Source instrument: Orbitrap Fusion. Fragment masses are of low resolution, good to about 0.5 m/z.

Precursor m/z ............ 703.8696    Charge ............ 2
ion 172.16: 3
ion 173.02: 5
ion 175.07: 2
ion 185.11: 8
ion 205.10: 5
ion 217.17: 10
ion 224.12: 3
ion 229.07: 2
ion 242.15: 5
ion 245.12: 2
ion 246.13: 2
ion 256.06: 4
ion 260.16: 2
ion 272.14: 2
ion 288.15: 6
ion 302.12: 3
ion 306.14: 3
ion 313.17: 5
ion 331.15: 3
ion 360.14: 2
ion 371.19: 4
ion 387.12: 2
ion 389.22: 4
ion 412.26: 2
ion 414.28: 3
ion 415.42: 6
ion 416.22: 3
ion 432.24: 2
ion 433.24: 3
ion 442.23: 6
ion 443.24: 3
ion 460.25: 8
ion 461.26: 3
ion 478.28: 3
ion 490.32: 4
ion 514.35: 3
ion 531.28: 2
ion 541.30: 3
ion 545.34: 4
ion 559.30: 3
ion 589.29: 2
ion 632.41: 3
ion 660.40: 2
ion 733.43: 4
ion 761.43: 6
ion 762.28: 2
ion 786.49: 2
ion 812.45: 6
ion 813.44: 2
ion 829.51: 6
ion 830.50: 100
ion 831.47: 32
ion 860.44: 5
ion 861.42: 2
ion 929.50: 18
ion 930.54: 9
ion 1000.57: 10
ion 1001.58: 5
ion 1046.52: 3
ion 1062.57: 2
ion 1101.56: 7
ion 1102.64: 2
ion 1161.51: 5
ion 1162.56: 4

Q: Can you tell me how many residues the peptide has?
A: The peptide has 13 residues.

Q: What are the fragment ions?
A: 185.11 y1 +R(+10.01), 242.15 y2 +G, 632.41 y5 +YQV, 733.43 y6 +T, 830.50 y7 +P, 929.50 y8 +V, 1000.57 y9 +A, 1101.56 y10 +T, 205.10 b2 +FG, 306.14 b3 +T, 478.28 b5 +TA, 224.12 y2-18, 812.45 y7-18, 288.15 b3-18, 389.22 b4-18, 460.25 b5-18, 559.30 b6-18, 461.26 b5-18 M+1, 831.47 y7 M+1, 930.54 y8 M+1, 1001.58 y9 M+1, 1102.64 y10 M+1

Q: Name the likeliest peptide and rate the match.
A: {"FGTTAVPTYQVGR(+10.01)": "confident, 99%"}

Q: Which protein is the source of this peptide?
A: Pseudouridylate synthase 7 homolog (PUS7, Q96PZ0), residues 380 to 392.

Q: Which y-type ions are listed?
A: y1, y2, y5, y6, y7, y8, y9 and y10.